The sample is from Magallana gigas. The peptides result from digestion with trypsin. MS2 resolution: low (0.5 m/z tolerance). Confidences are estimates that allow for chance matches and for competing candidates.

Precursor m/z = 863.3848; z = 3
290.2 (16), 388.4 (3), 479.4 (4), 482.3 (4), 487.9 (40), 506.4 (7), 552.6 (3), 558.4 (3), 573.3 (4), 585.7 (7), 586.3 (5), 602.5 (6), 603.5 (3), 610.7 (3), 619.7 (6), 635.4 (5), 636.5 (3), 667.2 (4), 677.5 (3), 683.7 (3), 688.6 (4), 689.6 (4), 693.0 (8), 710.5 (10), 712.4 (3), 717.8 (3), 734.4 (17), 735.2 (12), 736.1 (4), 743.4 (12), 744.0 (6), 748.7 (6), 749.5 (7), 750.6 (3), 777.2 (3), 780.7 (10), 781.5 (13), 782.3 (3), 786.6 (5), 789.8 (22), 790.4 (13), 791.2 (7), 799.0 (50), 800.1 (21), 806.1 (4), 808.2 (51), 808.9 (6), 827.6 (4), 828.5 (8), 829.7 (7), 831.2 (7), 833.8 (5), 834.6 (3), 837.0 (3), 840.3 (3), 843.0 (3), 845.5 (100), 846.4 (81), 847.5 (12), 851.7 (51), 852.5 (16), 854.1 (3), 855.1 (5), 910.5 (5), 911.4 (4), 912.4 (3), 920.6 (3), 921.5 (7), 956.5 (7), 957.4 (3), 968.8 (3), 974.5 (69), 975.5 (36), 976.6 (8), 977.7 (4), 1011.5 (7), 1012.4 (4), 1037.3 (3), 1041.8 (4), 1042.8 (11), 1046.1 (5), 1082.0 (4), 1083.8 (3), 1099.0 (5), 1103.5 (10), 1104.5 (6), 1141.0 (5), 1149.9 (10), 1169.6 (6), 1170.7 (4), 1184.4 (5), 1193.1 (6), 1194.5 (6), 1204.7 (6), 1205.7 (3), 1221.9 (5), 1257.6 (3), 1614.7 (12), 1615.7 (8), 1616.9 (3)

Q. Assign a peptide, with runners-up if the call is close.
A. HEVDTAQETGTSQTEPQNENTSGK (prob. 0.99)

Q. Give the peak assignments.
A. 487.9 [y9 2+] | 693.0 [b13 2+] | 710.5 [y13 2+] | 734.4 [b14-H2O 2+] | 743.4 [b14 2+] | 749.5 [y7] | 750.6 [y7 13C] | 780.7 [y15-H2O 2+ or y15-NH3 2+] | 781.5 [b7] | 789.8 [y15 2+] | 799.0 [b15-H2O 2+] | 808.2 [b15 2+] | 910.5 [b8] | 911.4 [b8 13C] | 920.6 [b17 2+] | 956.5 [y9-H2O] | 974.5 [y9] | 975.5 [y9 13C] | 1011.5 [b9] | 1012.4 [b9 13C] | 1099.0 [b20 2+] | 1103.5 [y10] | 1104.5 [y10 13C] | 1149.9 [b21 2+] | 1169.6 [b11] | 1170.7 [b11 13C] | 1193.1 [b22 2+] | 1204.7 [y11] | 1205.7 [y11 13C] | 1614.7 [b15] | 1615.7 [b15 13C]

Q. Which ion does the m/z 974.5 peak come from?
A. The signal at m/z 974.5 is annotated y9: the last 9 residues (PQNENTSGK), charge 1+.

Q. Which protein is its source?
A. cAMP-dependent protein kinase regulatory subunit (CGI_10010758, K1RXA0), residues 30 to 53 (shared; other genes: 1).

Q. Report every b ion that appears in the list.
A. b7, b8, b9, b11, b13, b14, b15, b17, b20, b21 and b22.